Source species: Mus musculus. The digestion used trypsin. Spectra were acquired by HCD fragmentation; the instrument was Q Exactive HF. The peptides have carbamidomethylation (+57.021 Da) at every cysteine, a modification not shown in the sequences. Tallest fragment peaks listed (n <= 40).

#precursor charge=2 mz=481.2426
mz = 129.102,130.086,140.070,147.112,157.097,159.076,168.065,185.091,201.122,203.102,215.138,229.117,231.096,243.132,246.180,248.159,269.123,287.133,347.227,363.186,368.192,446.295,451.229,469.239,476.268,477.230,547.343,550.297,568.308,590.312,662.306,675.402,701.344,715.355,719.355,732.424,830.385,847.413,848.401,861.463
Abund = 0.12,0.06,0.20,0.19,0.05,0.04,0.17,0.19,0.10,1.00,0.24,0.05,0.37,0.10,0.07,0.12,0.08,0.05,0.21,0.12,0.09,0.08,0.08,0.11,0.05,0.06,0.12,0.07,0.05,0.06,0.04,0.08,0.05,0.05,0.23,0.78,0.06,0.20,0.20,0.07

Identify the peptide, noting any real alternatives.
  LEELNSEK, 0.99

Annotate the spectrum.
147.112 y1+ | 363.186 y3+ | 477.230 y4+ | 590.312 y5+ | 719.355 y6+ | 848.401 y7+ | 243.132 b2+ | 129.102 y1-H2O+ | 130.086 y1-NH3+ | 701.344 y6-H2O+ | 830.385 y7-H2O+ | 215.138 a2+
Further peaks fit a co-eluting peptide: TEGGATVTVK [z=2] - 231.096 b2+ | 246.180 y2+ | 347.227 y3+ | 446.295 y4+ | 547.343 y5+ | 675.402 y7+ | 732.424 y8+ | 861.463 y9+